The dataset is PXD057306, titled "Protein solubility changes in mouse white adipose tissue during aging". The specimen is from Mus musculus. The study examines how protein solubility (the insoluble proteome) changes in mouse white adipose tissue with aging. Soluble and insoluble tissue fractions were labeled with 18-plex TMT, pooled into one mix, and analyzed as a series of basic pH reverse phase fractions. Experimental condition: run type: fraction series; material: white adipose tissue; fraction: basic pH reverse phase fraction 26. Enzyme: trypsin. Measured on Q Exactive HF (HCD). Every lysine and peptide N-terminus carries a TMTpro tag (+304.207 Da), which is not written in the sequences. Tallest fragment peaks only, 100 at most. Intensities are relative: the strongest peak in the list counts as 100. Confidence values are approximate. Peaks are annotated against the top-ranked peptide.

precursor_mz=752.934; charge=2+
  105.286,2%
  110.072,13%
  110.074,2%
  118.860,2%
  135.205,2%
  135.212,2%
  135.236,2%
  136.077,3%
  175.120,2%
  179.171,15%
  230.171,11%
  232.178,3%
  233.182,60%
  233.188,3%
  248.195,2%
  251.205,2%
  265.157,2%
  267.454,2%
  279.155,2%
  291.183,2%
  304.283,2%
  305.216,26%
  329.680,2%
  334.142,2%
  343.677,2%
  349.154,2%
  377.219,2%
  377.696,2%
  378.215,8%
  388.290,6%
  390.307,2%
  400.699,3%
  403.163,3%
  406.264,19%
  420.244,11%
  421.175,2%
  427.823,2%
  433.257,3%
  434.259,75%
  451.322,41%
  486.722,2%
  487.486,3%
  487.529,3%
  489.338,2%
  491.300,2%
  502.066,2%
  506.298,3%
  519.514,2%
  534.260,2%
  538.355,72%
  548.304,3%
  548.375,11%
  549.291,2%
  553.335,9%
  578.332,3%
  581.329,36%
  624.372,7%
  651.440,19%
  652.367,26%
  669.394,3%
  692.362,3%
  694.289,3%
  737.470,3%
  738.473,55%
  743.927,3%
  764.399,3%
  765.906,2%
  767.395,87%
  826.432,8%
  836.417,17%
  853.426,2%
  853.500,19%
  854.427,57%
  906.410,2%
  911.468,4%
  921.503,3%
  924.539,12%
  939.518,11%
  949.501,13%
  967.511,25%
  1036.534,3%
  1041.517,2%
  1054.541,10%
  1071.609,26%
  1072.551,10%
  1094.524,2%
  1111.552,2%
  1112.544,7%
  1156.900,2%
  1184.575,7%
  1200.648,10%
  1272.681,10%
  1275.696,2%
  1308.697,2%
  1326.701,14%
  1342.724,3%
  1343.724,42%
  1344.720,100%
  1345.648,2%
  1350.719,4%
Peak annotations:
y1	451.322
y2	538.355
y3	651.440
y4	738.473
y5	853.500
y6	924.539
y7	1071.609
b1	434.259
b2	581.329
b3	652.367
b4	767.395
b5	854.427
b6	967.511
b7	1054.541
b5-18	836.417
b6-18	949.501
b7-18	1036.534
a1	406.264
a2	553.335
a3	624.372
a5	826.432
a6	939.518
precursor-18^2	743.927
internal FAD	334.142
internal FADS	421.175
tag ion	305.216
Assignment: EFADSISK, probability 99%
Monoisotopic mass: 1503.8430 Da
Matched intensity: 59%
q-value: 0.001
Measured neutral mass: 1503.853 Da
Residues the ladder does not order: none